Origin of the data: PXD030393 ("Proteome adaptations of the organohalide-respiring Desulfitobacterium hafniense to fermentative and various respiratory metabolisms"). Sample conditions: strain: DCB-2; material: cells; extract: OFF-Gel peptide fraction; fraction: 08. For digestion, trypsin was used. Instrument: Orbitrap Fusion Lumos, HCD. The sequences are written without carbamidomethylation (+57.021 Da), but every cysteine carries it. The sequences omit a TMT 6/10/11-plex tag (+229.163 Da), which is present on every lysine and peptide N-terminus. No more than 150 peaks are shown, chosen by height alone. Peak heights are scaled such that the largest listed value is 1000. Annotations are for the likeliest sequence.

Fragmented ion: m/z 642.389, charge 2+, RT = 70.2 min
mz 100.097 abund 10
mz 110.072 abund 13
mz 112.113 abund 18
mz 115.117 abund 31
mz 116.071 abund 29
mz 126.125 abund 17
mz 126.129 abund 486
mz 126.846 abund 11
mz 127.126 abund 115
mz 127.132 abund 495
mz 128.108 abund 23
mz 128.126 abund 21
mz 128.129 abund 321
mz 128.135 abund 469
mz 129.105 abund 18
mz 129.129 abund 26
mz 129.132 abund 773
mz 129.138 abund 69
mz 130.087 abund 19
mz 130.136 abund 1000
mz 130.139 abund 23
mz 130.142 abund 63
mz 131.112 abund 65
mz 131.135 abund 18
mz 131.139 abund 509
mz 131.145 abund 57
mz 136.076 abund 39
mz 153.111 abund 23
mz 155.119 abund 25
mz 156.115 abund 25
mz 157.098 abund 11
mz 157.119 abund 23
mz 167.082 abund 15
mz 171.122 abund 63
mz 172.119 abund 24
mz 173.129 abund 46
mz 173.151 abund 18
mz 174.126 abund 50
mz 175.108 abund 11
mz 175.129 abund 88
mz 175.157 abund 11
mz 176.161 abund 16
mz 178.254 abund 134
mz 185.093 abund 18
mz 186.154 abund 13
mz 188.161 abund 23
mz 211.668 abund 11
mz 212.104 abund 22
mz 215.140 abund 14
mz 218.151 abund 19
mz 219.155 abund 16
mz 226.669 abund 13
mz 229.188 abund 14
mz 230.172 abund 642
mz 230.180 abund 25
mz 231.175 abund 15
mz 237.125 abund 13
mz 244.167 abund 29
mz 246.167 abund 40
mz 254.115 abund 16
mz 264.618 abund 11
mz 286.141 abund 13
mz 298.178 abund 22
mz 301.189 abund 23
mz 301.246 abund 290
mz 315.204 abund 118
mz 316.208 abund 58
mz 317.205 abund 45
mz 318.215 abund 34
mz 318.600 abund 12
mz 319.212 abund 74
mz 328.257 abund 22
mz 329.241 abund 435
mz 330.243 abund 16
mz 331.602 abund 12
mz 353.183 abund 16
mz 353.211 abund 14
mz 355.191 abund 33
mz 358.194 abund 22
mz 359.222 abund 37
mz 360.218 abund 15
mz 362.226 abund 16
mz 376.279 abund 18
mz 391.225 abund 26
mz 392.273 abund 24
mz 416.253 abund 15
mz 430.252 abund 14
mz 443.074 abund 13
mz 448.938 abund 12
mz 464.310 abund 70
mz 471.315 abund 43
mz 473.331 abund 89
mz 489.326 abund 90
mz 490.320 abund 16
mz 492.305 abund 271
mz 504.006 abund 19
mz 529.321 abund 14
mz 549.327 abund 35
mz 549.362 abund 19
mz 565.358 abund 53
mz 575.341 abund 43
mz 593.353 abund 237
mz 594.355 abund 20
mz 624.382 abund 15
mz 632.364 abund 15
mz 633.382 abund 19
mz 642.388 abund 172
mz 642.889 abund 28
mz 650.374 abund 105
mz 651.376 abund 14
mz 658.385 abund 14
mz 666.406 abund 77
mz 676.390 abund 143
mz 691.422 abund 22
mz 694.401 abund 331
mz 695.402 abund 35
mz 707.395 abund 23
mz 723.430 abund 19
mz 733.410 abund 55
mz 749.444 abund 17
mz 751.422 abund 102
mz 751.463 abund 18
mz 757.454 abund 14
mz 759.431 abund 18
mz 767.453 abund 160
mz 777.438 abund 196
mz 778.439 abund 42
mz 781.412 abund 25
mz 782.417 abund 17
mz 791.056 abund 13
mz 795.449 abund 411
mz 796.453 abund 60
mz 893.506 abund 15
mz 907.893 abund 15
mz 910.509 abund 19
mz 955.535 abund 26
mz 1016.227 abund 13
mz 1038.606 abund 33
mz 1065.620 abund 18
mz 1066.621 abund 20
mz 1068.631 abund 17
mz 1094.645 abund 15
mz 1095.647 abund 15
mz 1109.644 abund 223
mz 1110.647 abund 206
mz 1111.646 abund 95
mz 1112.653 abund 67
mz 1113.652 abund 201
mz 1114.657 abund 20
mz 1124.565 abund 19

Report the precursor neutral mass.
Using (m/z − 1.00728) × 2, the mass is 1282.763 Da.

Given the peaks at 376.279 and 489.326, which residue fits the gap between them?
Spacing 113.047 -> proline (P) with oxidation, residue mass 113.048.

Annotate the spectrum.
- y1, 376.28
- y2, 489.33
- y4, 691.42
- y6, 955.54
- b1, 329.24
- b2, 492.31
- b3, 593.35
- b4, 694.40
- b5, 795.45
- y2-H2O, 471.32
- b3-H2O, 575.34
- b4-H2O, 676.39
- b5-H2O, 777.44
- a1, 301.25
- a2, 464.31
- a3, 565.36
- a4, 666.41
- a5, 767.45
- p-H2O^2, 633.38
- p^2, 642.39
- imm Y, 136.08
- tag ion, 230.17
- tag reporter, 126.13
- tag reporter, 126.13
- tag reporter, 127.13
- tag reporter, 127.13
- tag reporter, 128.13
- tag reporter, 128.13
- tag reporter, 128.14
- tag reporter, 129.13
- tag reporter, 129.13
- tag reporter, 129.14
- tag reporter, 130.14
- tag reporter, 130.14
- tag reporter, 130.14
- tag reporter, 131.14
- tag reporter, 131.14
- tag reporter, 131.15
- tag ion M+1, 231.18
- b1 M+1, 330.24
- b3 M+1, 594.36
- p^2 M+1, 642.89
- b4 M+1, 695.40
- b5-H2O M+1, 778.44
- b5 M+1, 796.45

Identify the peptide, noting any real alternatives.
VYTTTP(ox)K
Probability: 90%

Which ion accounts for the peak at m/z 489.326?
At m/z 489.326: y2, corresponding to the last 2 residues (PK), charge 1+.

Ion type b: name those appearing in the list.
b1, b2, b3, b4 and b5.